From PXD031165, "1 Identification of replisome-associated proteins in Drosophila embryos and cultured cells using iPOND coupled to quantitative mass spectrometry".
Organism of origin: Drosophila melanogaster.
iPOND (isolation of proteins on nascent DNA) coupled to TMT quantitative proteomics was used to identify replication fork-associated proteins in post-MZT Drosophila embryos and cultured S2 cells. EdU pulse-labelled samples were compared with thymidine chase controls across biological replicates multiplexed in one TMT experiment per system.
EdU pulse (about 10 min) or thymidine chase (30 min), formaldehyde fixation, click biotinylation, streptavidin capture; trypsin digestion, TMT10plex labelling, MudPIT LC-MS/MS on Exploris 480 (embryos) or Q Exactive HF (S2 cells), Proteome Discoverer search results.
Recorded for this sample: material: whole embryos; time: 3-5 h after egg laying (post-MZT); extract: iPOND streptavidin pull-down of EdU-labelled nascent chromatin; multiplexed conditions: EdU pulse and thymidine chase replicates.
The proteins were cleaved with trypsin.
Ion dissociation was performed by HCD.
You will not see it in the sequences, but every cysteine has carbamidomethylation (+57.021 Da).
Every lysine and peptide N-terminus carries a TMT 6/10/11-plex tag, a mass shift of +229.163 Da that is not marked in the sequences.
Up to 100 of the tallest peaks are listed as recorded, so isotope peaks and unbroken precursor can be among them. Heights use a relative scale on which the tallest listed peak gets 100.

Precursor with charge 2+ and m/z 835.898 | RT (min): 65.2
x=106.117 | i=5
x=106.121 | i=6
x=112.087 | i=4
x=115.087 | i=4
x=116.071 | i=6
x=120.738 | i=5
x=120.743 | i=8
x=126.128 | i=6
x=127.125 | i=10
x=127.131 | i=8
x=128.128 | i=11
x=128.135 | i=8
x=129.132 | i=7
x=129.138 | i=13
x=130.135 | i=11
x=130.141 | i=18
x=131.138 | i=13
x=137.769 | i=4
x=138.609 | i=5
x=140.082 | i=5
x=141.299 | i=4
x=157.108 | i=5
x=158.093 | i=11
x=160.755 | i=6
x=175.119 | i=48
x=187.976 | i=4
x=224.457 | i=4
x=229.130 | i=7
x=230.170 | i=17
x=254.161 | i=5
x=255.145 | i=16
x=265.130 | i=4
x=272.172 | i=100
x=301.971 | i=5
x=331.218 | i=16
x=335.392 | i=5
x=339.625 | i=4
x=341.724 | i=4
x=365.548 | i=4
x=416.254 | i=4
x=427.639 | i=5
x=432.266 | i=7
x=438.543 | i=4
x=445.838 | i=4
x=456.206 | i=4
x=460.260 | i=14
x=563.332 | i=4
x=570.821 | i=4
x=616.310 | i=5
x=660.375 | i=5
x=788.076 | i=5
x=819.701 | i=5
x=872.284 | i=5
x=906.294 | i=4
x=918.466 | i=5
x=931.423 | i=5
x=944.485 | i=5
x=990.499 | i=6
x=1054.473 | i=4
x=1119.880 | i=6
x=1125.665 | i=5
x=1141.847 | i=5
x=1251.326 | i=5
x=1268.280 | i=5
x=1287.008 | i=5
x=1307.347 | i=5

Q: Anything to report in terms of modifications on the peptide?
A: Yes. On the peptide: oxidation on M8.

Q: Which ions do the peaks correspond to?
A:
y2 272.172
y1 175.119
tag reporter 130.141
intact tag 230.170
b1 331.218
y2-NH3 255.145
b2 460.260
tag reporter 131.138
tag reporter 129.138
tag reporter 128.128
tag reporter 130.135
y1-NH3 158.093
tag reporter 127.125
tag reporter 128.135
tag reporter 127.131
a2 432.266
tag reporter 129.132
tag reporter 126.128
b7 990.499
b4 660.375
y2-H2O 254.161
y1-H2O 157.108
imm R-NH3 112.087

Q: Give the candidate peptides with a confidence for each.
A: TELSQSDM(ox)FDPR
Confidence: 99%
Lower-ranked matches: none close

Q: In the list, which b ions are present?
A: b1, b2, b4 and b7.